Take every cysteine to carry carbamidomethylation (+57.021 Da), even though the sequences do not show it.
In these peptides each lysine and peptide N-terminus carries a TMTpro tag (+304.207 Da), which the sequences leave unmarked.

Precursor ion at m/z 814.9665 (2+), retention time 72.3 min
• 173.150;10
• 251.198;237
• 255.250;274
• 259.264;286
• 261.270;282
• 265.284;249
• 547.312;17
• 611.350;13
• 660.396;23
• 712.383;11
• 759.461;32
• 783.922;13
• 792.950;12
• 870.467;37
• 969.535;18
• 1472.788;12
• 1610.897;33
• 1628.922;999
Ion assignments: 1628.922: precursor, 870.467: y5, 759.461: b5, 660.396: b4, 969.535: y6, 547.312: b3, 611.350: y2
Candidates:
- NGALVGTTCK	90%
Mods: only the fixed ones | Elemental formula: C57[13C]14H123N15[15N]4O21S | Explained intensity: 45% | Bonds covered: 4 of 9 | Observed mass: 1627.918 Da

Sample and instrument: Species of origin: Cricetulus griseus. For digestion, trypsin was used. The experiment used timsTOF Pro as its mass spectrometer.